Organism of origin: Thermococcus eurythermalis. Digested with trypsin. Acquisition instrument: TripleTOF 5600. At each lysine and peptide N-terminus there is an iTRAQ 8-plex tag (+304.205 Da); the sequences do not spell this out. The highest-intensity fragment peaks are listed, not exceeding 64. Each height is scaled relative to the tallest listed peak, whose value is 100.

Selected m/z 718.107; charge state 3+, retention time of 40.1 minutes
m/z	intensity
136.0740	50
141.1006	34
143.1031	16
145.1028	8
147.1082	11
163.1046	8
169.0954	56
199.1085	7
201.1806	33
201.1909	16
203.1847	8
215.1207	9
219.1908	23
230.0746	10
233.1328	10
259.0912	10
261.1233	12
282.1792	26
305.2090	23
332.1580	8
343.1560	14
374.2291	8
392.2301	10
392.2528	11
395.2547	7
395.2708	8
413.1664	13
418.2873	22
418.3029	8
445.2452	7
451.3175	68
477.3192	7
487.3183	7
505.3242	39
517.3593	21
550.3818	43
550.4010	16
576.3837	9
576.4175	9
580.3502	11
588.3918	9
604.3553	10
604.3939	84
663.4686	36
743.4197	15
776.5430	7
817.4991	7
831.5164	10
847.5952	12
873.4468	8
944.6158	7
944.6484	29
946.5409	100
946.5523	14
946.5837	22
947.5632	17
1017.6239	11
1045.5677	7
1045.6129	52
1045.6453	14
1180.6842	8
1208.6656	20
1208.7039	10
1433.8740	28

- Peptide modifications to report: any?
  No.

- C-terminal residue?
  Lysine, i.e. K.

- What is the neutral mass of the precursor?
  2151.299 Da, calculated as (m/z − 1.00728) × 3.

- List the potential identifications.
  SLVINDVYPAILVK
Confidence: very high, 99%
Other candidates: none close

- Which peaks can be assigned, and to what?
  Imm-Y (136.0740), int(PAI) (282.1792), whole tag (305.2090), int(YPA) (332.1580), int(YPAI) (445.2452), y1 (451.3175), b2-H2O (487.3183), b2 (505.3242), y2 (550.3818), b3 (604.3939), y3 (663.4686), y4 (776.5430), b5 (831.5164), y5 (847.5952), y6 (944.6484), b6 (946.5523), b6 isotope (947.5632), a7 (1017.6239), b7 (1045.6129), a8 (1180.6842), b8 (1208.6656)